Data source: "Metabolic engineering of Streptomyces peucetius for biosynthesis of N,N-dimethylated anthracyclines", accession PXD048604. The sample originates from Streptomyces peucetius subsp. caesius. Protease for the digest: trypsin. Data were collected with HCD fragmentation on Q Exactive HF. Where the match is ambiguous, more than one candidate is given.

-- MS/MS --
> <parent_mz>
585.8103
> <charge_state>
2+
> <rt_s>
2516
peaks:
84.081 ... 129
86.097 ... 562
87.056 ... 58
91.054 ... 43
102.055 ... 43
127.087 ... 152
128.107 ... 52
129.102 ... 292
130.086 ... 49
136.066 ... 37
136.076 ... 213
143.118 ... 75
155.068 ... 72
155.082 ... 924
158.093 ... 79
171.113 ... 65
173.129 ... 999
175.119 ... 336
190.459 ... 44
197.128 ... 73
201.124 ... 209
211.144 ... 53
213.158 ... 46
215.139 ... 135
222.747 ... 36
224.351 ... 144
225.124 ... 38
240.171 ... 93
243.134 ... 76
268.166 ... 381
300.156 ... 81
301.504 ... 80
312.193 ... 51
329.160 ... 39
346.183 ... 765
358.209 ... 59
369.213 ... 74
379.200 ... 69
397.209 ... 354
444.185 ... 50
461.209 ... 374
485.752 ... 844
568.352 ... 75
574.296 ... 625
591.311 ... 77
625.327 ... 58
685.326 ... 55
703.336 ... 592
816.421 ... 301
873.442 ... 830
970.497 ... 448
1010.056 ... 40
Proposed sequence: SLPGLEIDGNR 99%
Mods: none | Chemical formula: C49H83N15O18 | Monoisotopic mass: 1169.6041 Da | Explained intensity: 83% | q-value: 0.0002 | Protein: Dihydrolipoyl dehydrogenase (lpdA, A0ABY6I409) | Location: 148-158 | Protein's organism: Streptomyces peucetius | Order taken from the database: S1-L2, G9-N10
Marked peaks: 175.119 is y1 +R, 346.183 is y3 +GN, 461.209 is y4 +D, 574.296 is y5 +I, 703.336 is y6 +E, 816.421 is y7 +L, 873.442 is y8 +G, 970.497 is y9 +P, 485.752 is y9 2+, 201.124 is b2 +SL, 158.093 is y1-NH3, 329.160 is y3-NH3, 444.185 is y4-NH3, 685.326 is y6-H2O, 173.129 is a2, 127.087 is internal PG-CO, 143.118 is internal GL-CO, 155.082 is internal PG, 171.113 is internal GL, 211.144 is internal LP, 215.139 is internal LE-CO, 225.124 is internal LE-H2O, 243.134 is internal LE, 268.166 is internal LPG, 300.156 is internal GLE, 397.209 is internal PGLE, 86.097 is immonium L/I, 87.056 is immonium N, 102.055 is immonium E